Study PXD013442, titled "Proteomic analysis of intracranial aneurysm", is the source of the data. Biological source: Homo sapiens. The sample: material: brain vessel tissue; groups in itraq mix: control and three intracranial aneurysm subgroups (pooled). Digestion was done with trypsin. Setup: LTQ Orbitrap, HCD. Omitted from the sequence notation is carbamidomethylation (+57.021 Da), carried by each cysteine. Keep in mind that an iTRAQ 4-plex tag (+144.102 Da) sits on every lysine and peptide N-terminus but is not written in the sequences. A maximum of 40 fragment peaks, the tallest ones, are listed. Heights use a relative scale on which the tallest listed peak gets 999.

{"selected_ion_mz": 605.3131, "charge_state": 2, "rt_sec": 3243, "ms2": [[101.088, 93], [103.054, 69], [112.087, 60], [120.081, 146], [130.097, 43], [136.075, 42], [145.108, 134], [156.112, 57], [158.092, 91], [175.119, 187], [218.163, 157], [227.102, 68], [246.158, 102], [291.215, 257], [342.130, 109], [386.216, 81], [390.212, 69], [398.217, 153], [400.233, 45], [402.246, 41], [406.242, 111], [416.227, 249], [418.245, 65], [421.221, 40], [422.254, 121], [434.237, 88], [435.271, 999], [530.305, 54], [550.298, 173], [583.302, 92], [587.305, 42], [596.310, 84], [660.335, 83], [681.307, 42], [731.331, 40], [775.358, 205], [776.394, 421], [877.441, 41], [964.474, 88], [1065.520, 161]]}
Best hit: TSTPEDFIR [secure, 99%]
PTMs: only the fixed ones
Chemical formula: C50[13C]3H84N13[15N]O18
Matched intensity: 70%
Backbone bonds with an ion: 6 of 8
Species: Homo sapiens
Precursor neutral mass: 1208.612 Da
Ions assigned: 112.087 Imm-R-NH3, 120.081 Imm-F, 145.108 tag ion, 158.092 y1-NH3, 175.119 y1, 218.163 a1, 227.102 internal-PE, 246.158 b1, 342.130 internal-PED, 406.242 a3, 416.227 b3-H2O, 418.245 y3-NH3, 434.237 b3, 435.271 y3, 550.298 y4, 596.310 precursor-H2O²⁺, 660.335 b5, 775.358 b6, 776.394 y6, 877.441 y7, 964.474 y8